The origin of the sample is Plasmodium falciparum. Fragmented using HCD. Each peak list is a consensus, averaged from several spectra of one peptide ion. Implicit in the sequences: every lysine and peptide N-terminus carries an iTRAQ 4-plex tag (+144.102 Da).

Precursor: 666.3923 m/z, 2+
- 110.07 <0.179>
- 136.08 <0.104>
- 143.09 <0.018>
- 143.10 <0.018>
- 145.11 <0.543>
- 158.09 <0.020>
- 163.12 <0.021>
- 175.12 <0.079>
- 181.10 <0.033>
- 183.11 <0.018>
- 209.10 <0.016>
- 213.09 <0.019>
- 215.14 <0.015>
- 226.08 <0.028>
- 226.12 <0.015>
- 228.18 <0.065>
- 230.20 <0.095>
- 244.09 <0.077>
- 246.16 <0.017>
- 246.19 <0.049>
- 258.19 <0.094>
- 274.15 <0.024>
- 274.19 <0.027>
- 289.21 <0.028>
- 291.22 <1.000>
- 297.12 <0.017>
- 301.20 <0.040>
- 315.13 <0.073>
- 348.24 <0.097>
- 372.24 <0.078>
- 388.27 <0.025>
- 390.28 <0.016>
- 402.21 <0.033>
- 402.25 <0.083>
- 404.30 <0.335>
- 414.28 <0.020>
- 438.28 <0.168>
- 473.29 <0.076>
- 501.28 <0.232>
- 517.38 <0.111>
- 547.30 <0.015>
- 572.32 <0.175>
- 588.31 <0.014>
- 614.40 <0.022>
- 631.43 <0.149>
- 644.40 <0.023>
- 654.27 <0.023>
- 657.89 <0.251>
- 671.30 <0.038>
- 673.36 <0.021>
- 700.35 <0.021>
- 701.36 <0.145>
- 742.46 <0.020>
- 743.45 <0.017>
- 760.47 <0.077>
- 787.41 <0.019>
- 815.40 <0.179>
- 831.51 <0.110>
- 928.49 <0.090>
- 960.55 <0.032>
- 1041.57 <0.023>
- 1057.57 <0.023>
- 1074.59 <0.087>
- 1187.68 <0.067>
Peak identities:
291.22 y1
404.30 y2
517.38 y3
631.43 y4
760.47 y5
831.51 y6
960.55 y7
1074.59 y8
258.19 b1
372.24 b2
501.28 b3
572.32 b4
701.36 b5
815.40 b6
928.49 b7
1041.57 b8
274.19 y1-17
614.40 y4-17
742.46 y5-18
743.45 y5-17
1057.57 y8-17
230.20 a1
473.29 a3
673.36 a5
787.41 a6
226.08 int. NE-18
244.09 int. NE
297.12 int. NEA-18
315.13 int. NEA
145.11 intact tag
Putative IDs: {"INEAENLIK": "99%"}
Modified residues: only the fixed ones
Formula: C53[13C]6H102N14[15N]2O18
Intensity explained: 70%
Order taken from the database: none